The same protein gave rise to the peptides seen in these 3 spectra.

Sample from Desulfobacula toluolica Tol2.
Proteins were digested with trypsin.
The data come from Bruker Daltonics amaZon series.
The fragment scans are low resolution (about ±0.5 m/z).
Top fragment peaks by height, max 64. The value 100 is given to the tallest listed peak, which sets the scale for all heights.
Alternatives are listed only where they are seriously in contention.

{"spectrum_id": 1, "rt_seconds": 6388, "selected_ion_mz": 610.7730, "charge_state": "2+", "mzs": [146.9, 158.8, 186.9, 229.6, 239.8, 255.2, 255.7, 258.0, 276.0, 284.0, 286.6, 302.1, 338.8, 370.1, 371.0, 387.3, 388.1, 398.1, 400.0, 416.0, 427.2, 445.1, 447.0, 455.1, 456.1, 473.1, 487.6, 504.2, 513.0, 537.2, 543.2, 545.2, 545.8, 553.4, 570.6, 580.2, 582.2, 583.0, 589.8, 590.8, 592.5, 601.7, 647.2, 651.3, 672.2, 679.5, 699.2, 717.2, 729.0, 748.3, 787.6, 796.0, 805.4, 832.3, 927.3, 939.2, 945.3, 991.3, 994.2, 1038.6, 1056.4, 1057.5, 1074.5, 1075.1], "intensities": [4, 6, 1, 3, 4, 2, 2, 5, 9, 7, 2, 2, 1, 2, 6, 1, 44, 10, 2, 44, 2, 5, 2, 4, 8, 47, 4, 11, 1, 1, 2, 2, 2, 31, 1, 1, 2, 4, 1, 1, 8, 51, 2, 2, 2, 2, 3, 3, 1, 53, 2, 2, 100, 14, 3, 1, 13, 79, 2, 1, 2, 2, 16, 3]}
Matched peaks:
m/z 276.0: y2 +EK
m/z 504.2: y4 +DI
m/z 651.3: y5 +F
m/z 748.3: y6 +P
m/z 805.4: y7 +G
m/z 991.3: y8 +W
m/z 416.0: b4
m/z 473.1: b5 +G
m/z 717.2: b7 +PF
m/z 832.3: b8 +D
m/z 945.3: b9 +I
m/z 1074.5: b10 +E
m/z 398.1: b4-H2O
m/z 455.1: b5-H2O
m/z 456.1: b5-NH3
m/z 699.2: b7-H2O
m/z 927.3: b9-H2O
m/z 388.1: a4
m/z 445.1: a5
m/z 601.7: p-H2O++
Proposed sequence: GGDWGPFDIEK
Confidence: high, 99%

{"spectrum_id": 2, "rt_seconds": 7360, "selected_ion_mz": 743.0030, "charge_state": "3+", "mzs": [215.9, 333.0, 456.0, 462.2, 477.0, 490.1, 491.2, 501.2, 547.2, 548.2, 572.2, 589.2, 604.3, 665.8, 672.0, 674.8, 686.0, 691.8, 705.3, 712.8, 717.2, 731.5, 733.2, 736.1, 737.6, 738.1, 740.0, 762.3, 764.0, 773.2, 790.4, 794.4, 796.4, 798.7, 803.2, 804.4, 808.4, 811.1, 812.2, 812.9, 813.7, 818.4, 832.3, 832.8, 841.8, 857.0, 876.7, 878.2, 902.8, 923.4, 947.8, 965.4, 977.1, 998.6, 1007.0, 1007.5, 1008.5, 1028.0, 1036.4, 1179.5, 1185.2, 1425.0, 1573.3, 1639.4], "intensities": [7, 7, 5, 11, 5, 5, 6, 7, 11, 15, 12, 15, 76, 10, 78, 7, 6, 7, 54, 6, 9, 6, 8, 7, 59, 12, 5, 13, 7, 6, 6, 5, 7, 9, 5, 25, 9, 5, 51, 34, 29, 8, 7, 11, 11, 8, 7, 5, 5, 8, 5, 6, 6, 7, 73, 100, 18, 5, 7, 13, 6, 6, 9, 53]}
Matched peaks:
m/z 490.1: y3 +WER
m/z 547.2: y4 +G
m/z 604.3: y5 +G
m/z 705.3: y6 +T
m/z 804.4: y7 +V
m/z 215.9: b2 +TN
m/z 462.2: b7++
m/z 1179.5: b9 +KE
m/z 762.3: b12++ +DEV
m/z 812.2: b13++ +T
m/z 572.2: b5-NH3
m/z 589.2: b5 or y10++
Proposed sequence: TNPYIFWKEDEVTGGWER
Confidence: high, 99%

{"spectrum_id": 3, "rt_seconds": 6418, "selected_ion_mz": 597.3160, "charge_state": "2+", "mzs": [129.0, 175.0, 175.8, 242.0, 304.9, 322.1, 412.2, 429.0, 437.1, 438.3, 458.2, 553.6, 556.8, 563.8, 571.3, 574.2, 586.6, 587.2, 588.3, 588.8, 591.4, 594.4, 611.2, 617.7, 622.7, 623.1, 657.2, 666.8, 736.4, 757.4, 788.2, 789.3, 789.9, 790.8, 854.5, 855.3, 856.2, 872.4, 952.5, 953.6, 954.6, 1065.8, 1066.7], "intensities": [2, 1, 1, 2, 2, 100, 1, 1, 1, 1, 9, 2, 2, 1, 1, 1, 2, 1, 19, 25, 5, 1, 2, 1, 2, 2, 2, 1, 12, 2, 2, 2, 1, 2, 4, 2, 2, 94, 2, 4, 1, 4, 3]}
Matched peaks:
m/z 322.1: y2 +FR
m/z 623.1: y4 +WD
m/z 736.4: y5 +L
m/z 458.2: b4
m/z 571.3: b5 +L
m/z 757.4: b6 +W
m/z 872.4: b7 +D
m/z 854.5: b7-H2O
m/z 588.3: p-H2O++
Proposed sequence: KLTDLWDFR
Confidence: high, 99%

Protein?
DsrA: sulfite reductase, dissimilatory-type, subunit alpha (dsrA, K0ND70).

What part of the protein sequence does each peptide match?
KLTDLWDFR (117-125), GGDWGPFDIEK (270-280), TNPYIFWKEDEVTGGWER (413-430).

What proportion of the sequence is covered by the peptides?
9% of the sequence (38 out of 441 residues).